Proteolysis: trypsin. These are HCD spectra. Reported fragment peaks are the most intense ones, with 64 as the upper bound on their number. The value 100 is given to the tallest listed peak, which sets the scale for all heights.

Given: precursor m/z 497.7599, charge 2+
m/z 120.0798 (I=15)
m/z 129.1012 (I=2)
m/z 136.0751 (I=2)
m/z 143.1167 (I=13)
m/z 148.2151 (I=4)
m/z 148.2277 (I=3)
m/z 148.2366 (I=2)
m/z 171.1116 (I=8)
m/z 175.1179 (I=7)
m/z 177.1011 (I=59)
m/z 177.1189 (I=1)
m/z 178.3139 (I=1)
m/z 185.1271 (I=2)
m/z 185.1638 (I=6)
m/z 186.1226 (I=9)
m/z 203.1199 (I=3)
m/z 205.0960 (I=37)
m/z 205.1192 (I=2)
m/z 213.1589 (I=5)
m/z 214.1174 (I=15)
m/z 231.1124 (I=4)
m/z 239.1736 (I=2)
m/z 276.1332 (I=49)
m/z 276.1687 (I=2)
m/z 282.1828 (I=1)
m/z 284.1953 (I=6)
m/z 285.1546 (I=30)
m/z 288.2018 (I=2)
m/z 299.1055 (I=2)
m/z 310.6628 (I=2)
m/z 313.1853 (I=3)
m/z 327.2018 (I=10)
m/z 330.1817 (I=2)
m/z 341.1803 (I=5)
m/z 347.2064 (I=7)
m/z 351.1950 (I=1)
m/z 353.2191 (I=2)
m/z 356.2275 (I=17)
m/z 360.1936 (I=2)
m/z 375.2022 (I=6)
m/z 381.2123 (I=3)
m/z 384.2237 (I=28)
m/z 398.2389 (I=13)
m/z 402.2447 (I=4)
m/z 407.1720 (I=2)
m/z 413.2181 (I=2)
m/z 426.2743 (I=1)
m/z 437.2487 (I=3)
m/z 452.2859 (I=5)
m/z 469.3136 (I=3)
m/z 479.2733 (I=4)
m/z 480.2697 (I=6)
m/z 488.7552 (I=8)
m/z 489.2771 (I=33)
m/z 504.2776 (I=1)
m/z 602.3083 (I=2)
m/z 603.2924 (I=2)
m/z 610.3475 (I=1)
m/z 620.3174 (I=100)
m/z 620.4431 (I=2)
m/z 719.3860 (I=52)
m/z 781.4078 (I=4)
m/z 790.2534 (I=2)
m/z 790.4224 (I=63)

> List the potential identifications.
GFAVMSNLR
Probability correct: 0.99

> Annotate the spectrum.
{"imm(F)": 120.0798, "int AV-CO": 143.1167, "int AV": 171.1116, "y1+": 175.1179, "a2+": 177.1011, "b2+": 205.0960, "b3+": 276.1332, "y2+": 288.2018, "y5++": 310.6628, "a4+": 347.2064, "y6-H2O++": 351.1950, "y6++": 360.1936, "b4+": 375.2022, "y3+": 402.2447, "precursor-H2O++": 488.7552, "y4+": 489.2771, "y5-H2O+": 602.3083, "y5-NH3+": 603.2924, "y5+": 620.3174, "y6+": 719.3860, "y7+": 790.4224}

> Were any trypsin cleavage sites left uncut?
Zero.